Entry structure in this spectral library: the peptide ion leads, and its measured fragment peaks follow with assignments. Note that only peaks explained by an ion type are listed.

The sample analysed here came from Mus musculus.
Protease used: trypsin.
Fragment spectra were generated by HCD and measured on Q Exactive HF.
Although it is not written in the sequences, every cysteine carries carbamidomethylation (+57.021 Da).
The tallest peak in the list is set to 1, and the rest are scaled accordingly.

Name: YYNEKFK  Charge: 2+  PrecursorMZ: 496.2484
- 84.082;0.05 [immonium K-NH3]
- 87.055;0.01 [immonium N]
- 120.081;0.02 [immonium F]
- 129.103;0.16 [y1-H2O]
- 130.087;0.05 [y1-NH3]
- 136.076;1.00 [immonium Y]
- 147.113;0.05 [y1]
- 216.098;0.03 [NE-CO internal]
- 226.082;0.02 [NE-H2O internal]
- 240.135;0.04 [EK-H2O internal]
- 244.093;0.03 [NE internal]
- 258.145;0.02 [EK internal]
- 276.173;0.02 [y2-H2O]
- 278.113;0.02 [YN internal]
- 294.182;0.06 [y2]
- 299.140;0.33 [a2]
- 327.133;0.04 [b2]
- 372.186;0.02 [NEK internal]
- 407.154;0.02 [YNE internal]
- 414.715;0.04 [y6++]
- 422.278;0.05 [y3]
- 441.174;0.01 [b3]
- 487.237;0.01 [prec-H2O++]
- 487.741;0.02 [prec-NH3++]
- 519.256;0.05 [NEKF internal]
- 535.251;0.01 [YNEK internal]
- 551.317;0.03 [y4]
- 648.331;0.05 [y5-NH3]
- 665.363;0.24 [y5]
- 811.398;0.02 [y6-NH3]
- 828.426;0.16 [y6]
Est. probability: 0.99

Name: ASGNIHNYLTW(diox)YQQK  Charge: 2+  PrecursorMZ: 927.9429
- 129.102;0.50 [y1-H2O]
- 136.076;0.65 [immonium Y]
- 147.112;0.24 [y1]
- 159.076;0.26 [b2]
- 159.091;0.28 [immonium W]
- 252.108;0.28 [HN internal]
- 257.160;0.50 [y2-H2O]
- 258.144;0.66 [y2-NH3]
- 275.171;0.37 [y2]
- 292.130;0.18 [YQ internal]
- 330.140;0.78 [b4]
- 385.220;0.29 [y3-H2O]
- 386.203;0.42 [y3-NH3]
- 403.230;0.25 [y3]
- 415.227;0.39 [a5]
- 443.223;0.46 [b5]
- 552.289;0.56 [a6]
- 566.288;0.26 [y4]
- 580.282;0.73 [b6]
- 677.302;0.19 [b7-NH3]
- 694.331;0.52 [b7]
- 706.834;0.85 [y10++]
- 767.328;0.25 [y5-NH3]
- 784.355;0.30 [y5]
- 840.372;0.35 [b8-NH3]
- 848.906;0.18 [y13++]
- 857.393;0.71 [b8]
- 885.410;0.60 [y6]
- 918.930;0.29 [prec-H2O++]
- 919.434;0.71 [prec-NH3++]
- 970.480;0.63 [b9]
- 998.484;0.52 [y7]
- 1053.501;0.34 [b10-H2O]
- 1071.515;0.24 [b10]
- 1161.547;0.51 [y8]
- 1258.563;0.24 [y9-NH3]
- 1275.597;0.78 [y9]
- 1289.569;0.31 [b11]
- 1412.651;1.00 [y10]
- 1452.632;0.29 [b12]
- 1580.689;0.23 [b13]
- 1581.696;0.31 [b13 13C]
Est. probability: 0.90